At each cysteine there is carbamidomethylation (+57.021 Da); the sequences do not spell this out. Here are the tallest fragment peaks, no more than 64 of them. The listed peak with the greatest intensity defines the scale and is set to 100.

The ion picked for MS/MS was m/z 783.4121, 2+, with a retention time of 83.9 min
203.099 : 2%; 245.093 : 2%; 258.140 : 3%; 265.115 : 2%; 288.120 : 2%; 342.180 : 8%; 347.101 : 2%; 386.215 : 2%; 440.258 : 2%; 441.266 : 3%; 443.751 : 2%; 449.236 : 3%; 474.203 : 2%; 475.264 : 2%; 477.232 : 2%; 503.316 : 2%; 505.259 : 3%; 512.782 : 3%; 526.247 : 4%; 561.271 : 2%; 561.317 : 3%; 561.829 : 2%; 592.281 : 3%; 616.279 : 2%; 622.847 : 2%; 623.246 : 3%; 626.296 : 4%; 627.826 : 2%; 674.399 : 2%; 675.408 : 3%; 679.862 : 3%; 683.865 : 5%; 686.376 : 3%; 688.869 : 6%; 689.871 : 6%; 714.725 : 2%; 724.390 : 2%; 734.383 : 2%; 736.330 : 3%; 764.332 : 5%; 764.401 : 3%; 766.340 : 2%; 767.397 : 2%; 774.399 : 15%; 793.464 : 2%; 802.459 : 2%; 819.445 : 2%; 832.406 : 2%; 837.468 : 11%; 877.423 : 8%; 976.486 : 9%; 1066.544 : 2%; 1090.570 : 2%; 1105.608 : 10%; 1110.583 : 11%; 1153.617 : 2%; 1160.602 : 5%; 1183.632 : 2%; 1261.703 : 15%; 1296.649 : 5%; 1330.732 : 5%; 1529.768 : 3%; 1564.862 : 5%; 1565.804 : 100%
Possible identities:
- GVLDACIYILDVSK - 90%
Molecular formula: C70H116N16O22S
Monoisotopic mass: 1564.8171 Da
Precursor mass error: -4.7 ppm
Matched intensity: 15%
Measured neutral mass: 1564.810 Da
Assignments: 774.399 [p-H2O++]; 1110.583 [y9]; 837.468 [y7]; 1296.649 [y11]; 561.317 [y5]; 616.279 [b6]; 674.399 [y6]; 819.445 [y7-H2O]

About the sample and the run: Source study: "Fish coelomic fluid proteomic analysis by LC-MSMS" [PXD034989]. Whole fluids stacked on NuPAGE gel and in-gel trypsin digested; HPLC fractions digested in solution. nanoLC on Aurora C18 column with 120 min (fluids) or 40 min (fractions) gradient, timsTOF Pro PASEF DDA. The peptides result from digestion with trypsin. Spectra were acquired on timsTOF Pro.